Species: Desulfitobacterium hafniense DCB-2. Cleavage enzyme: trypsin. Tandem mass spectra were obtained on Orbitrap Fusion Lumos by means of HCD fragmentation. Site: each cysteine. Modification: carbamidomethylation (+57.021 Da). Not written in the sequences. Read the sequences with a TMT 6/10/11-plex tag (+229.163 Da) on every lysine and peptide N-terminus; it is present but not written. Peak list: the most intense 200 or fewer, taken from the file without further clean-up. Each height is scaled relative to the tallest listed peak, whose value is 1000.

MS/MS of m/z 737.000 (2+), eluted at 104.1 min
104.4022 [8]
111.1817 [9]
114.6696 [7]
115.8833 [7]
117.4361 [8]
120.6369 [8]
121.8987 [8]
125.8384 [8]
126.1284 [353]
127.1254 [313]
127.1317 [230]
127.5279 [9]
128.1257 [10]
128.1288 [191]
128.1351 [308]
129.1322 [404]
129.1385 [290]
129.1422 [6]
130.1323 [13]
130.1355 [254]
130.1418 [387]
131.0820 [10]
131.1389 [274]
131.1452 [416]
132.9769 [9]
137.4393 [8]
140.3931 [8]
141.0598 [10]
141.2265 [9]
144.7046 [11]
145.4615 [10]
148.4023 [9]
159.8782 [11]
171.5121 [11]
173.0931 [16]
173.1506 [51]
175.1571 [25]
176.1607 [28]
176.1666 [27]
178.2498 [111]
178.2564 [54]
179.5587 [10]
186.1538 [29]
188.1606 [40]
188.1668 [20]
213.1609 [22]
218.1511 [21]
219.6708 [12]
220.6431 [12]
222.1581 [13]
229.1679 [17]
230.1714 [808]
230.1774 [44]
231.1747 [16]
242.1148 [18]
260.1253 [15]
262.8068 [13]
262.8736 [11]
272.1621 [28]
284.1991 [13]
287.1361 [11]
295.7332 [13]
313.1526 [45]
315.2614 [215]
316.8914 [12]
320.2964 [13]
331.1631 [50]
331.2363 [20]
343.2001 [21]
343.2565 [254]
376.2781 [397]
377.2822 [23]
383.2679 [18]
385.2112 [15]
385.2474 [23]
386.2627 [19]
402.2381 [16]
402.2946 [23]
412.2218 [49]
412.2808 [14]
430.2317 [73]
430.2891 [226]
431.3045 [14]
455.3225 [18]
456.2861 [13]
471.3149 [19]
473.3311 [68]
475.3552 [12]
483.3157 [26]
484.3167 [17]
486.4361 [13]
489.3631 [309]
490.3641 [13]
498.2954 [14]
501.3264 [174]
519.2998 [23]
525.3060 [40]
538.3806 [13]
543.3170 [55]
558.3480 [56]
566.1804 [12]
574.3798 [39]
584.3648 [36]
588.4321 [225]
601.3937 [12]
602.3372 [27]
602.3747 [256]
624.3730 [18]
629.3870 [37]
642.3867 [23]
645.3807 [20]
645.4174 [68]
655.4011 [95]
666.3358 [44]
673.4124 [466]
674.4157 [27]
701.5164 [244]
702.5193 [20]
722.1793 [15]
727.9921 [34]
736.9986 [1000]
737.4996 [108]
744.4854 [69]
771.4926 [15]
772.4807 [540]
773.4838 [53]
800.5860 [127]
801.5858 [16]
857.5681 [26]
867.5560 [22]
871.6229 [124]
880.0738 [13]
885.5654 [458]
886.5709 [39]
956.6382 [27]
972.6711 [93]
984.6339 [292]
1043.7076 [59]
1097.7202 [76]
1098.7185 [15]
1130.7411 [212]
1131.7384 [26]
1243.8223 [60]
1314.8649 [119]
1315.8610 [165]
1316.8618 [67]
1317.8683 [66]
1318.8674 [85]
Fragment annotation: 376.2781 y1 +K, 489.3631 y2 +I, 588.4321 y3 +V, 701.5164 y4 +L, 800.5860 y5 +V, 871.6229 y6 +A, 972.6711 y7 +T, 1043.7076 y8 +A, 1130.7411 y9 +S, 343.2565 b1 +I, 430.2891 b2 +S, 501.3264 b3 +A, 602.3747 b4 +T, 673.4124 b5 +A, 772.4807 b6 +V, 885.5654 b7 +L, 984.6339 b8 +V, 1097.7202 b9 +I, 412.2808 b2-H2O, 483.3157 b3-H2O, 584.3648 b4-H2O, 655.4011 b5-H2O, 867.5560 b7-H2O, 315.2614 a1, 402.2946 a2, 473.3311 a3, 574.3798 a4, 645.4174 a5, 744.4854 a6, 857.5681 a7, 956.6382 a8, 727.9921 precursor-H2O^2+, 736.9986 precursor^2+, 173.0931 internal AT, 213.1609 internal VL, 242.1148 internal SAT-H2O, 260.1253 internal SAT, 272.1621 internal TAV, 284.1991 internal AVL, 331.1631 internal SATA, 343.2001 internal ATAV, 383.2679 internal AVLV, 385.2474 internal TAVL, 230.1714 cleaved tag, 126.1284 reporter ion, 127.1254 reporter ion, 127.1317 reporter ion, 128.1257 reporter ion, 128.1288 reporter ion, 128.1351 reporter ion, 129.1322 reporter ion, 129.1385 reporter ion, 129.1422 reporter ion, 130.1323 reporter ion, 130.1355 reporter ion, 130.1418 reporter ion, 131.1389 reporter ion, 131.1452 reporter ion, 231.1747 cleaved tag iso1, 377.2822 y1 iso1, 484.3167 b3-H2O iso1, 490.3641 y2 iso1, 674.4157 b5 iso1, 702.5193 y4 iso1, 737.4996 precursor^2+ iso1, 773.4838 b6 iso1, 801.5858 y5 iso1, 886.5709 b7 iso1, 1098.7185 b9 iso1, 1131.7384 y9 iso1
Proposed peptides: {"ISATAVLVIK": "99%"}
Molecular formula: C63[13C]8H127N13[15N]2O17
Calculated monoisotopic mass: 1471.9743 Da
Intensity explained: 84%
Bond coverage: 9 of 9
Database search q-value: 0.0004
Protein: Sporulation protein YtfJ (Dhaf_0908, B8FY84)
Organism: Desulfitobacterium hafniense
Observed mass: 1471.985 Da